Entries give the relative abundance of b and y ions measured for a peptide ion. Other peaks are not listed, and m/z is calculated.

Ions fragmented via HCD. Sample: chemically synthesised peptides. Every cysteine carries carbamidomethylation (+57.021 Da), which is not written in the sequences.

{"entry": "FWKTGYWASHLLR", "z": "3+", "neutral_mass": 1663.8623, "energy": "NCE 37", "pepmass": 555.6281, "Mz": [175.119,269.677,288.203,313.193,334.155,401.287,441.751,462.250,523.283,538.346,551.793,602.317,625.378,666.365,696.415,882.494,1045.558,1102.579,1203.627], "intensity": [74,17,27,13,18,40,7,4,7,34,15,19,79,24,100,61,12,34,33], "ion": ["y1","y4++","y2","y5++","b2","y3","y7++","b3","y8++","y4","y9++","y10++","y5","y11++","y6","y7","y8","y9","y10"]}

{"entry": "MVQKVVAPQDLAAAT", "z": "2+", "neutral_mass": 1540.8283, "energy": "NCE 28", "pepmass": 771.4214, "Mz": [120.066,191.103,231.116,262.140,333.177,359.175,487.270,491.281,548.795,586.338,605.337,640.855,685.407,756.444,786.399,857.436,981.555,1096.582,1209.666,1280.703,1351.740], "intensity": [15,20,18,5,4,24,9,4,87,36,53,58,77,100,32,14,3,18,8,7,3], "ion": ["y1","y2","b2","y3","y4","b3","b4","b9++","b10++","b5","b11++","b12++","b6","b7","y8","y9","b9","b10","b11","b12","b13"]}

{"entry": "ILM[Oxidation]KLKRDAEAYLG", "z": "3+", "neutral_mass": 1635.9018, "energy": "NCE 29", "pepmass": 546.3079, "Mz": [189.123,227.175,374.211,502.306,543.329,607.850,615.390,643.368,705.874,724.900,762.416,781.442,1285.730], "intensity": [15,4,2,1,1,4,1,35,1,100,1,6,1], "ion": ["y2","b2","b3","b4","b9++","b10++","b5","b11++","y12++","b12++","y13++","b13++","b11"]}

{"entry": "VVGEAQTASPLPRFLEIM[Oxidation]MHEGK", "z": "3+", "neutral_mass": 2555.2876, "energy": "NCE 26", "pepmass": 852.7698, "Mz": [147.113,199.144,256.166,385.208,752.376,857.444,900.960,904.999,936.479,987.003,1051.032,1086.551,1179.583], "intensity": [12,24,11,12,11,27,56,8,39,65,47,52,100], "ion": ["y1","b2","b3","b4","y12++","y14++","y15++","b17++","y16++","y17++","y18++","y19++","y21++"]}

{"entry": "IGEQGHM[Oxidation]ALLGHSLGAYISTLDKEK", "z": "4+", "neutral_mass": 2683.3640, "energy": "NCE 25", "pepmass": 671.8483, "Mz": [147.113,171.113,202.629,276.155,300.155,316.684,367.208,404.250,410.724,420.687,467.266,477.229,519.277,521.279,530.268,630.811,632.361,651.328,674.327,712.885,733.409,753.060,759.380,781.415,794.899,795.746,809.925,820.441,838.760,857.767,866.467,876.430,932.972,953.451,958.528,1066.535], "intensity": [11,13,3,3,8,3,8,6,17,4,8,4,14,8,6,5,14,5,9,7,14,10,9,100,42,3,6,50,4,18,5,58,9,4,5,4], "ion": ["y1","b2","y3++","y2","b3","y5++","y6++","y3","y7++","b8++","y8++","b9++","y4","y14+++","b16+++","b12++","y5","b19+++","b13++","y13++","y6","y21+++","b15++","y14++","b16++","y22+++","y15++","y7","y23+++","y24+++","y16++","b17++","b18++","b9","y18++","b10"]}